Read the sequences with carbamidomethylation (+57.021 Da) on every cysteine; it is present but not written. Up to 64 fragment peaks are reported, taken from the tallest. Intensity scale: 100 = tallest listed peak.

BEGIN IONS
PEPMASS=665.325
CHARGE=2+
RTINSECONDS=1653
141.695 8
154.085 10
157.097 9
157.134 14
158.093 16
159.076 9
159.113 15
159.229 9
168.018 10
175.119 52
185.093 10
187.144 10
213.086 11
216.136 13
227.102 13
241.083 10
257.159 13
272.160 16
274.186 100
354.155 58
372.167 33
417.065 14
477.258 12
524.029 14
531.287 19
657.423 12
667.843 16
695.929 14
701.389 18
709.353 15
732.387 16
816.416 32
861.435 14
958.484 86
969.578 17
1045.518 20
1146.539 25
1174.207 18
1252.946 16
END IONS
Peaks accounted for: y1 +R = 175.119; y2 +V = 274.186; y6 = 732.387; y7 +E = 861.435; y8 +P = 958.484; b3 +SFH = 372.167; y1-NH3 = 158.093; y2-NH3 = 257.159; b3-H2O = 354.155; int PE = 227.102
Sequences that fit:
1. SFHPELTEDVR (0.99)
Chemical formula: C58H88N16O20
Share of listed intensity explained: 49%
From protein: glutaminase (MMYC01_203933, A0A175WC09)
Position in protein: 234-244
Neutral mass: 1328.635 Da
Specificity: one end was not made by the enzyme

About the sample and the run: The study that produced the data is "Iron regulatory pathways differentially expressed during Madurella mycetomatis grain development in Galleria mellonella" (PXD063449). Sample: Madurella mycetomatis. Mycelia grown 7 days in iron-deplete medium, ground in liquid nitrogen, SDS lysis, FASP tryptic digest; 250 ng peptides on Dionex RSLCnano with Q Exactive, 2 h 13 min gradient, Top15 DDA; Proteome Discoverer search. Conditions of this sample: strain: MM55; material: mycelia; treatment: iron limitation; time: 7 days; medium: iron-deplete yeast nitrogen base with glucose and glutamine, pH 6.5; extract: SDS lysate, FASP tryptic digest. The peptides come from proteins digested with trypsin. Measured on Q Exactive (HCD).